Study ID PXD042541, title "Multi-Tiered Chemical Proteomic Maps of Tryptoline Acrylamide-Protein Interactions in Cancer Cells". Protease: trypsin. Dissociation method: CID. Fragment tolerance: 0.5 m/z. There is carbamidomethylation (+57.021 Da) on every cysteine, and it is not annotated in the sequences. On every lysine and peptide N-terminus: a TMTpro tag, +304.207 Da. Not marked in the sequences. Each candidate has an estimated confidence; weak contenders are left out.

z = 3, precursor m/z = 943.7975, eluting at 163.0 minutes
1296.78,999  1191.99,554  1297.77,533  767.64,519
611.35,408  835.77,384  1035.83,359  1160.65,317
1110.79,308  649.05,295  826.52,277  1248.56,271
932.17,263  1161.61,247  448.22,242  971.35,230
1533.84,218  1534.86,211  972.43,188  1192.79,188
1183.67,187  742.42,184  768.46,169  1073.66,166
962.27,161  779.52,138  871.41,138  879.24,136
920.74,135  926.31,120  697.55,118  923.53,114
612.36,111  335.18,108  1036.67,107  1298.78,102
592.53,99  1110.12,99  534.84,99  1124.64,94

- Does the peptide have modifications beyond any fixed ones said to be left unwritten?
  Nope.

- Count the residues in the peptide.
  21 residues long.

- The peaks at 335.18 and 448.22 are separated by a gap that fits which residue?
  The peaks are 113.04 apart, matching leucine or isoleucine (L/I) with residue mass 113.08.

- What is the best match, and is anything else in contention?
  AFSSEIEDLPYLSTTEMYLCR
Estimated probability: 99%
Other possibilities: none close

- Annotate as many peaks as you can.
  335.18: y2+
448.22: y3+
534.84: b7++
592.53: b3-H2O+ or b8++
611.35: y4+
612.36: y4+ M+1
649.05: b9++
697.55: b4+ or b10++
742.42: y5+
767.64: y12++
826.52: b5+
835.77: b12++
871.41: y6+
879.24: b13++
920.74: b14-H2O++
971.35: b15-H2O++
1035.83: b16-H2O++
1073.66: y8+
1110.12: b17++
1110.79: y18++
1160.65: y9+
1161.61: y9+ M+1
1183.67: b8+
1191.99: b18++
1248.56: b19++
1296.78: b9+
1297.77: b9+ M+1
1533.84: y12+
1534.86: y12+ M+1

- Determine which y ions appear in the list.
  y2, y3, y4, y5, y6, y8, y9, y12 and y18.

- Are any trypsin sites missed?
  No, none.

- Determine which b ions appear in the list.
  b5, b7, b8, b9, b12, b13, b17, b18 and b19.

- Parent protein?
  Male-specific lethal 1 homolog (MSL1, Q68DK7), residues 415 to 435.